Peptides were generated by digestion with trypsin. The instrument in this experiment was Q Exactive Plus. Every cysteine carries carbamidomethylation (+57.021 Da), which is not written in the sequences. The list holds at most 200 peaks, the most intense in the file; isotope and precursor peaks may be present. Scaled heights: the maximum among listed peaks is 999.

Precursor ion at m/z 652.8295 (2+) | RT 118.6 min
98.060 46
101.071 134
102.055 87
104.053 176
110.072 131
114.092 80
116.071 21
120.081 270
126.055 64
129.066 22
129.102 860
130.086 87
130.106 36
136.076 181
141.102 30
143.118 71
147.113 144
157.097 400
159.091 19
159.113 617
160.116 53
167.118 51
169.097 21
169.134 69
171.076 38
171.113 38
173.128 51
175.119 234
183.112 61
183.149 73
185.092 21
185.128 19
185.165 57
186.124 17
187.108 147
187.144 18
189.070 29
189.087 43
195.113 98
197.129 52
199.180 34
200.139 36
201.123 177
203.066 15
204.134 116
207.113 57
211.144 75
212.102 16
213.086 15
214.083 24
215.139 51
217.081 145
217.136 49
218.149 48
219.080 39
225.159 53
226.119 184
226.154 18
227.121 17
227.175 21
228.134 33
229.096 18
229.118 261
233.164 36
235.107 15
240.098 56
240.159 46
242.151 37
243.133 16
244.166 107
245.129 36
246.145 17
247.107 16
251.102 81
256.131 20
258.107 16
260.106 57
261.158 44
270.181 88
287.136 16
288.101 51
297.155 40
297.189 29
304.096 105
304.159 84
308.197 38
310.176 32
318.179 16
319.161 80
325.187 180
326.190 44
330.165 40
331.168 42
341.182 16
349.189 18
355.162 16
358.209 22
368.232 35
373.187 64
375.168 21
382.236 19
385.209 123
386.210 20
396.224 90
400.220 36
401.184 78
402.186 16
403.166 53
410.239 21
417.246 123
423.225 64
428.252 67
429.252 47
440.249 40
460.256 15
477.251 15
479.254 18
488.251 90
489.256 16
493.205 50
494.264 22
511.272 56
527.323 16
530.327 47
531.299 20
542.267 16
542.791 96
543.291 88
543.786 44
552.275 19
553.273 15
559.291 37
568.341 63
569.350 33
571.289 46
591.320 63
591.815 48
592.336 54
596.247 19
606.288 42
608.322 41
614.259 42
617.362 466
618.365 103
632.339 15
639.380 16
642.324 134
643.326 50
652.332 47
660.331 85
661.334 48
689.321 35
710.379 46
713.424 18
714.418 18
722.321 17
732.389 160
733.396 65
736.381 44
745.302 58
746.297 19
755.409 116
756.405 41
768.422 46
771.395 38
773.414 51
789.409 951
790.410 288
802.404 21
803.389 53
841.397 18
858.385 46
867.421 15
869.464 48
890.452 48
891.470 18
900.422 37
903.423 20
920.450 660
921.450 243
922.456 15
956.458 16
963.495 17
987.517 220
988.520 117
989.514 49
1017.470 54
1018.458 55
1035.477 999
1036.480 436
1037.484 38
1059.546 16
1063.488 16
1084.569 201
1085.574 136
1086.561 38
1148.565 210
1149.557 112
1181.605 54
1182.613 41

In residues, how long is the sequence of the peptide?
12 residues long.

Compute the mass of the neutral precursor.
1303.644 Da, which is the difference m/z − 1.00728 multiplied by 2.

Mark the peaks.
175.119 = y1 +R; 304.159 = y2 +E; 417.246 = y3 +I; 530.327 = y4 +L; 617.362 = y5 +S; 732.389 = y6 +N[Deamidated]; 789.409 = y7 +G; 920.450 = y8 +M; 1035.477 = y9 +D; 1148.565 = y10 +I; 157.097 = b2 +GV; 270.181 = b3 +I; 385.209 = b4 +D; 287.136 = y2-NH3; 400.220 = y3-NH3; 771.395 = y7-H2O; 903.423 = y8-NH3; 1017.470 = y9-H2O; 1018.458 = y9-NH3; 129.102 = a2; 173.128 = int. SL-CO; 183.112 = int. SL-H2O; 189.070 = int. MG; 199.180 = int. LI-CO; 201.123 = int. SL; 203.066 = int. N[Deamidated]S; 215.139 = int. IE-CO; 227.175 = int. LI; 229.118 = int. ID; 243.133 = int. IE; 304.096 = int. DMG; 102.055 = Imm-E; 104.053 = Imm-M; 130.106 = a2 iso1; 386.210 = b4 iso1; 618.365 = y5 iso1; 733.396 = y6 iso1; 790.410 = y7 iso1; 921.450 = y8 iso1; 922.456 = y8 iso2; 1036.480 = y9 iso1; 1037.484 = y9 iso2

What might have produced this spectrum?
GVIDMGN[Deamidated]SLIER - 99%

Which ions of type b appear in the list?
b2, b3 and b4.

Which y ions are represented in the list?
y1, y2, y3, y4, y5, y6, y7, y8, y9 and y10.

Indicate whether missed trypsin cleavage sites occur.
None present.